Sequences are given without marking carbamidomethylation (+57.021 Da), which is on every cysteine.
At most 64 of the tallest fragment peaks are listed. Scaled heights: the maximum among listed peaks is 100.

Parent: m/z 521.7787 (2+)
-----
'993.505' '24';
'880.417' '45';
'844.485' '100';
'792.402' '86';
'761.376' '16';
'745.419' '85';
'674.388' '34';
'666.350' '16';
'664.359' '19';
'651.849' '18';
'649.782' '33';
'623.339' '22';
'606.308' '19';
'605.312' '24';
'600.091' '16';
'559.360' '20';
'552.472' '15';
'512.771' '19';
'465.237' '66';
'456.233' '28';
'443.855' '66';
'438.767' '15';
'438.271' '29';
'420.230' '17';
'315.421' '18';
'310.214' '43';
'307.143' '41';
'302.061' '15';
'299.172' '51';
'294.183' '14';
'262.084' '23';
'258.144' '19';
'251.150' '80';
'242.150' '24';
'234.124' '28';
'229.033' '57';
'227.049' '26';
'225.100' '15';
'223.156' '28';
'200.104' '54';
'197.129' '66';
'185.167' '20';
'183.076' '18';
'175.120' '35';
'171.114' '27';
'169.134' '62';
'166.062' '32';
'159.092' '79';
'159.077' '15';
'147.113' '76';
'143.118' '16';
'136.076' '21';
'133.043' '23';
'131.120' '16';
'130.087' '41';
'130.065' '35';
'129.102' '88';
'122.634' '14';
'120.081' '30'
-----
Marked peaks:
129.102 → y1-18
130.087 → y1-17
133.043 → Imm-C(cam)
147.113 → y1
159.092 → Imm-W
223.156 → a2
251.150 → b2
307.143 → y2
420.230 → y3
456.233 → y7-18(2+)
465.237 → y7(2+)
512.771 → parent-18(2+)
605.312 → b5-18
606.308 → y4
792.402 → y6
Candidate: LHSVWLCK
Confidence in the match: confident
Modifications: only the fixed ones | Monoisotopic mass: 1041.5430 Da | Precursor error: -0.1 ppm | Explained intensity: 34% | Bonds covered: 6 of 7 | Protein: Rabphilin-3A (RPH3A, Q9Y2J0) | Residues: 134-141 | Species: Homo sapiens | Observed mass: 1041.543 Da | Order not shown by the fragments: S3-V4
Apparently also in the isolation window: AQVADVVVSR [z=2] - y1 175.120, b2 200.104, b3 299.172, y5 559.360, y6 674.388, y7 745.419, y8 844.485

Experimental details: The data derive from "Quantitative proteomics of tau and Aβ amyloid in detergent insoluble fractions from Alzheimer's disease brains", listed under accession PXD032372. The sample was prepared from Homo sapiens. Experimental condition: material: frontal cortex; clinical group: Alzheimer's disease. The proteins had been digested by trypsin. Spectra were recorded on Orbitrap Eclipse using HCD fragmentation.